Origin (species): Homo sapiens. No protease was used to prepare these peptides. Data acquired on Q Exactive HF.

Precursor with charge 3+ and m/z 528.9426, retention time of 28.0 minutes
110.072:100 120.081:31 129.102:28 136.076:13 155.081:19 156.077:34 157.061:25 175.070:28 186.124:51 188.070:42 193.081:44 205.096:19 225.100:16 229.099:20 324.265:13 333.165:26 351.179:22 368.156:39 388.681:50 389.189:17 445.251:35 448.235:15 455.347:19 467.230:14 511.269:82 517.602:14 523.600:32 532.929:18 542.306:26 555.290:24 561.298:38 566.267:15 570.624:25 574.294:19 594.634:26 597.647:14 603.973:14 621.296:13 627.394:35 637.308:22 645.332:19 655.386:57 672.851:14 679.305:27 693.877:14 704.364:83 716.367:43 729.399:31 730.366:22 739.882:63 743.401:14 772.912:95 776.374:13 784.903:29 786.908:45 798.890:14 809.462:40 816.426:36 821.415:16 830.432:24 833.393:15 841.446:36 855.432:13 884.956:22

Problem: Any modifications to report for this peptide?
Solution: Negative.

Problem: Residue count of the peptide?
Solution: Number of residues: 15.

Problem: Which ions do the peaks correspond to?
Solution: 156.077 (y1+ +H), 368.156 (y3+ +PD), 467.230 (y4+ +V), 679.305 (y6+ +PD), 776.374 (y7+ +P), 388.681 (y7++), 833.393 (y8+ +G), 542.306 (b5+), 655.386 (b6+ +L), 809.462 (b8+ +PG), 445.251 (b9-NH3++), 627.394 (a6+), 621.296 (PPDVPD internal), 110.072 (immonium H), 389.189 (y7++ isotope)

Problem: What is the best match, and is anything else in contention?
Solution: SRQLGLPGPPDVPDH
Match confidence: 99%

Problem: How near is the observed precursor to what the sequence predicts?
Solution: From the calculated m/z, 528.9425, an error of +0.2 ppm follows.